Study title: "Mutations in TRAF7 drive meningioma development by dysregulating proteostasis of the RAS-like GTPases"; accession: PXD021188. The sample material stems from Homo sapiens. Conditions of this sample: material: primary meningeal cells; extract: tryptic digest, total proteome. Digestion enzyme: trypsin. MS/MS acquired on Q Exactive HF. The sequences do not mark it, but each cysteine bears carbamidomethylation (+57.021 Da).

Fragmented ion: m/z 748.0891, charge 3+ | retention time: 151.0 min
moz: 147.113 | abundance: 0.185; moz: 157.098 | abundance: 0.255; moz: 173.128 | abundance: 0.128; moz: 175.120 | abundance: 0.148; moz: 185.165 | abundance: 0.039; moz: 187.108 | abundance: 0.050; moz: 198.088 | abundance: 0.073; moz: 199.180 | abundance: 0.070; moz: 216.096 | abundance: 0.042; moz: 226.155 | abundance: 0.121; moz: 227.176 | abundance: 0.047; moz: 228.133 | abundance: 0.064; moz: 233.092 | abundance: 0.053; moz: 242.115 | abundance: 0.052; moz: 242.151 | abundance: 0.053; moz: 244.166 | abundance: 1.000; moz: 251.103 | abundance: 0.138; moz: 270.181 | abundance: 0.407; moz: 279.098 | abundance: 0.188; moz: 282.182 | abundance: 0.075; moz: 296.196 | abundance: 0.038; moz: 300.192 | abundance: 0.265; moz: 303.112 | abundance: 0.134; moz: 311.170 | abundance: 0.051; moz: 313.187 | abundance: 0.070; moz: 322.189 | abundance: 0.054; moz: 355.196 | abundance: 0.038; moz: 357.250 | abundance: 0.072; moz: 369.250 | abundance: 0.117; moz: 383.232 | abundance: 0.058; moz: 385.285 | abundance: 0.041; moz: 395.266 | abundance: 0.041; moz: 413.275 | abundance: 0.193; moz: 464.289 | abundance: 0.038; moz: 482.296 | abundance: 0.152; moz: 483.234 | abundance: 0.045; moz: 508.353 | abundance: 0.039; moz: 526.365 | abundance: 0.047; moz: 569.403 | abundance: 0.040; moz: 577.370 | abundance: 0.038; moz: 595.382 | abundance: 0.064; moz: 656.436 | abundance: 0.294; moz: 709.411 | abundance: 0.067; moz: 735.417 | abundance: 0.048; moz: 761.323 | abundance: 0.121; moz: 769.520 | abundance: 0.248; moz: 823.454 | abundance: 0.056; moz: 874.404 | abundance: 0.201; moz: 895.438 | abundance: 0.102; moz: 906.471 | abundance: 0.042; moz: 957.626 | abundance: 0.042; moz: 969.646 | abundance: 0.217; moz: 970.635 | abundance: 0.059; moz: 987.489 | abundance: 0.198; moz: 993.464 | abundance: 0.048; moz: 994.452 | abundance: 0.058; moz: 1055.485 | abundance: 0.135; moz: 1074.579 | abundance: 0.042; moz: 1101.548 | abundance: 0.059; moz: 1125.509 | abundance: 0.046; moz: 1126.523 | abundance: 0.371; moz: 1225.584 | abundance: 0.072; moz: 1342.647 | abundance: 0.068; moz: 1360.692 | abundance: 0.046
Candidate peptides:
- YDPTHFILNTASLLSVLIPK (prob. 99%)
Elemental formula: C106H168N24O29
Monoisotopic mass: 2241.2409 Da
Precursor error: +2.0 ppm
Intensity explained: 50%
Source protein: ORM1-like protein 1 (ORMDL1, Q9P0S3)
Position in protein: 119-138
Species: Homo sapiens
Annotated peaks: 147.113: y1+; 187.108: internal SV; 199.180: internal IL-CO; 226.155: y2-H2O+; 227.176: internal IL; 228.133: internal LN; 244.166: y2+; 251.103: a2+; 279.098: b2+; 282.182: internal LSV-H2O; 300.192: internal LSV; 357.250: y3+; 413.275: internal LLSV; 483.234: internal PTHF; 569.403: y5+; 656.436: y6+; 761.323: b6+; 769.520: y7+; 874.404: b7+; 987.489: b8+; 1101.548: b9+; 1342.647: b12-H2O+